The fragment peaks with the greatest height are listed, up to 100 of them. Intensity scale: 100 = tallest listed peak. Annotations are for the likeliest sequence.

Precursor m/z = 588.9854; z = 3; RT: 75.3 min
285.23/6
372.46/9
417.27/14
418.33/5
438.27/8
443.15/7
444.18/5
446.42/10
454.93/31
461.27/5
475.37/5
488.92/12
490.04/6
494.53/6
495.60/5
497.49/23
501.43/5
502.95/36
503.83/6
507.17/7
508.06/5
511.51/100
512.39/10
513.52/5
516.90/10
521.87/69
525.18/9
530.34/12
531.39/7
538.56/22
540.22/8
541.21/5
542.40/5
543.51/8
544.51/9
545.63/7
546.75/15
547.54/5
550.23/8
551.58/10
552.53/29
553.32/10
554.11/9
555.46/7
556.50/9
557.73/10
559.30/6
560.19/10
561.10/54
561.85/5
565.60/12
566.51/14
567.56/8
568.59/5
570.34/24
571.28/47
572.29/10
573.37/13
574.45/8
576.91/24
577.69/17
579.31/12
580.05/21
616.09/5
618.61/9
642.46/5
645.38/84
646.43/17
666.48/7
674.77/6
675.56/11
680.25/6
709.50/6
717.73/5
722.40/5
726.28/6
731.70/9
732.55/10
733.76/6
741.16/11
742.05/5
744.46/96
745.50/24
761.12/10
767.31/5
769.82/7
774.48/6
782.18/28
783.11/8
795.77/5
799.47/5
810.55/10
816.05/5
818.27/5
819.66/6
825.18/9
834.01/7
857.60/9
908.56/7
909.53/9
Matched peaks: 285.23 b2, 417.27 y3, 418.33 y3 isotope, 454.93 b8^2, 511.51 b9^2, 530.34 y4, 543.51 y9^2, 561.10 b10^2, 618.61 b11^2, 645.38 y5, 646.43 y5 isotope, 731.70 b13^2, 741.16 y13^2, 744.46 y6, 745.50 y6 isotope, 857.60 y7
Ranking: {"FHPIANNNLVDILER": 0.99}
Molecular formula: C79H125N23O23; Theoretical neutral mass: 1763.9319 Da; Explained intensity: 36%; Bonds covered: 8 of 14; Measured neutral mass: 1763.934 Da; Order not shown by the fragments: F1-H2, P3-N6, E14-R15

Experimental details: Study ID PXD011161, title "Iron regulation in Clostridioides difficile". Sample origin: Clostridioides difficile 050-P50-2011. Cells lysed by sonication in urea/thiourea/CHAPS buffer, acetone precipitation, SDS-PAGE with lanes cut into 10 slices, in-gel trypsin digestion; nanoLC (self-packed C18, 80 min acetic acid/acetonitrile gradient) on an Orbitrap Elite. The sample: material: cells (cytoplasmic proteome); genotype: wild type; treatment: high iron; dose: 15 µM iron; time: exponential growth phase; medium: Clostridium difficile minimal medium (CDMM). The protein sample was treated with trypsin for digestion. The fragmentation method was CID, and the measurements were made on LTQ Orbitrap Elite. Expect fragment mass errors of up to 0.5 m/z.